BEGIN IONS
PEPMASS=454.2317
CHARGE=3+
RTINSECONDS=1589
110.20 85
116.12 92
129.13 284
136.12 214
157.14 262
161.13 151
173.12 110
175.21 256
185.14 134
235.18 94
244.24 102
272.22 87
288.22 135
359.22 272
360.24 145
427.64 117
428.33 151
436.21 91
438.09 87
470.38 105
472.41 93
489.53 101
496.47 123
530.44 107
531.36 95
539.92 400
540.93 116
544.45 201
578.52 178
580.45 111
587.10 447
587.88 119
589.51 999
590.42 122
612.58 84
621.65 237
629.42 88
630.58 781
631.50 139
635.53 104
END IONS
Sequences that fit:
1. TSLRDEN(+0.98)GQAIR: good, 95%
Elemental formula: C54H93N19O22 | Precursor mass error: -0.7 ppm | Explained intensity: 34% | Cleavages seen: 7 of 11 | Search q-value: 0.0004 | Residues the ladder does not order: R4-N7, G8-Q9
Peaks accounted for:
- 175.21: y(1)
- 288.22: y(2)
- 359.22: y(3)
- 544.45: y(5)
- 530.44: y(9)^2
- 587.10: y(10)^2
- 630.58: y(11)^2
- 157.14: y(1)-H2O
- 161.13: a(2)

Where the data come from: Cleaved with trypsin. Fragmentation by HCD; spectra measured on Orbitrap Fusion. Expect fragment mass errors of up to 0.5 m/z.